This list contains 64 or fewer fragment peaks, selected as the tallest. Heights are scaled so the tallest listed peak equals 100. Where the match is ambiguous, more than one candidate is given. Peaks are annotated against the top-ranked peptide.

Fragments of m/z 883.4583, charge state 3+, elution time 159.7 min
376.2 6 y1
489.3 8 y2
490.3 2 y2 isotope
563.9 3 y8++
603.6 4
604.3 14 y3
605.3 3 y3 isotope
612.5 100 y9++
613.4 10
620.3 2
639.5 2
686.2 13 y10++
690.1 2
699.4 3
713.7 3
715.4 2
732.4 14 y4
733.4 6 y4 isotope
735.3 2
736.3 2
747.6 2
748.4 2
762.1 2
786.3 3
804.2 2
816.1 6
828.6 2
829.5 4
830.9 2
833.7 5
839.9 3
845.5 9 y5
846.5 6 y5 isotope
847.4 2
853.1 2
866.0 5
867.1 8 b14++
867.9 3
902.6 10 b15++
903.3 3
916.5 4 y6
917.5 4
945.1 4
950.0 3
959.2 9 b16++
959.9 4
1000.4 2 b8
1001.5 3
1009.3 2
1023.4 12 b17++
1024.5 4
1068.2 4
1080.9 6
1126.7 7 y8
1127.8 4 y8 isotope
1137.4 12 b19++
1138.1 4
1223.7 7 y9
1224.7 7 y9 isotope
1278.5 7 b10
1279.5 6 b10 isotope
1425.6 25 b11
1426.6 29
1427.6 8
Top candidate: FSEAEHWLDYFPPLAIQDLK[+229.1629], probability 99%
PTMs: a TMT 6/10/11-plex tag on K20 | Theoretical neutral mass: 2647.3525 Da | Bonds covered: 10 of 19 | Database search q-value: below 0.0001 | Protein match: Leucine--tRNA ligase, cytoplasmic (LARS1, Q9P2J5) | Observed mass: 2647.353 Da | Residues the ladder does not order: F1-L8, D9-Y10, P13-L14

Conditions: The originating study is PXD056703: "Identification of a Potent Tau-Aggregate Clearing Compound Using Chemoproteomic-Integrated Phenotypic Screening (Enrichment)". The sample is from Homo sapiens. Experimental condition: strain: SH-SY5Y; material: cell lysate; extract: streptavidin enrichment of probe-labelled proteins. Digestion protease: trypsin. Acquisition: CID on Orbitrap Fusion Lumos. Fragment masses are of low resolution, good to about 0.5 m/z.